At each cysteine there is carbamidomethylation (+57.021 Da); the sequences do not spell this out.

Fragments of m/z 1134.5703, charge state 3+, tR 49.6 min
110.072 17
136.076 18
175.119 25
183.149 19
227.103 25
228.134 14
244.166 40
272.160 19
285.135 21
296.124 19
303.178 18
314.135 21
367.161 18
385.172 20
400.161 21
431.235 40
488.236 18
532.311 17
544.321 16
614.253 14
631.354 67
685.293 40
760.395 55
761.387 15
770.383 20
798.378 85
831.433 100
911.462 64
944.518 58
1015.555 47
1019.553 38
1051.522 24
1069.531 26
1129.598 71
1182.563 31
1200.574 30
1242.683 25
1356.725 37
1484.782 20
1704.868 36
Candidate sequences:
  FHDVDALIGTMPESAIGYQNLNALAESIQQR: 90%
Elemental formula: C148H233N41O49S; Precursor error: +5.0 ppm; Matched intensity: 87%; Bonds covered: 22 of 30; Observed mass: 3400.689 Da
Annotation: 110.072 immonium H; 136.076 immonium Y; 175.119 y1; 227.103 int(PE); 228.134 int(NL); 272.160 int(IGT); 285.135 b2; 296.124 int(PES-18); 303.178 y2; 314.135 int(PES); 385.172 int(PESA); 400.161 b3; 431.235 y3; 544.321 y4; 614.253 b5; 631.354 y5; 685.293 b6; 760.395 y6; 770.383 a7; 798.378 b7; 831.433 y7; 911.462 b8; 944.518 y8; 1015.555 y9; 1051.522 b10-18; 1069.531 b10; 1129.598 y10; 1182.563 b11-18; 1200.574 b11; 1242.683 y11; 1356.725 y12; 1484.782 y13; 1704.868 y15

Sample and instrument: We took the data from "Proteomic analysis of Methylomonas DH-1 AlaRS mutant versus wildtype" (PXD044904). The sample was obtained from Methylomonas sp. Conditions of this sample: strain: DH-1; material: cells; medium: nitrate mineral salts medium with 20% methane. Digestion was done with trypsin. Spectra were recorded on Q Exactive Plus using HCD fragmentation.